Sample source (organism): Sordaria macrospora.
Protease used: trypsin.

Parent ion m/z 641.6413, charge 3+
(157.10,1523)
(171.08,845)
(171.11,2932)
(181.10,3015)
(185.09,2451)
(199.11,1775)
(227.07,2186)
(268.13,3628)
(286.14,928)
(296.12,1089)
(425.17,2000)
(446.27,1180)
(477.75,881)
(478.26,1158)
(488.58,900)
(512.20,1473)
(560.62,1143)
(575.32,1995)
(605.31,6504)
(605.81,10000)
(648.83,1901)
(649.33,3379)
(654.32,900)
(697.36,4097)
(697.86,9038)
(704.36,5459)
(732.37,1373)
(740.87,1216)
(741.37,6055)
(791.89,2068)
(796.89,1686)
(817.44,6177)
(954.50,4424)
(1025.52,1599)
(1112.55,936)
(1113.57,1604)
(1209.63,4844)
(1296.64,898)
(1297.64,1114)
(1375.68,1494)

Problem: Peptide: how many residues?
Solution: Peptide length = 18 residues.

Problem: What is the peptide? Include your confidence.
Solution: [Acetyl]-SDPTSPSPSAHLEETLGR
Reliability: 99%

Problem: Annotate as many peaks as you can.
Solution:
- 605.31: y11 2+
- 817.44: y7
- 704.36: y6
- 1209.63: y11
- 954.50: y8
- 697.36: y13 2+
- 268.13: int PTS-H2O
- 181.10: int PT-H2O
- 171.11: int LG
- 185.09: int SP
- 227.07: b2-H2O
- 425.17: b4-H2O
- 575.32: y5
- 648.83: y12 2+
- 199.11: int PT
- 1025.52: y9
- 157.10: int SP-CO
- 1375.68: y13-H2O
- 512.20: b5-H2O
- 732.37: y14-NH3 2+
- 740.87: y14 2+
- 446.27: y4
- 1297.64: y12 13C
- 1112.55: y10
- 286.14: int PTS
- 1296.64: y12
- 477.75: y8 2+

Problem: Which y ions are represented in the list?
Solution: y4, y5, y6, y7, y8, y9, y10, y11, y12, y13 and y14.

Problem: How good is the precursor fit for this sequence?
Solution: Theoretical m/z 641.6412; mass error +0.2 ppm.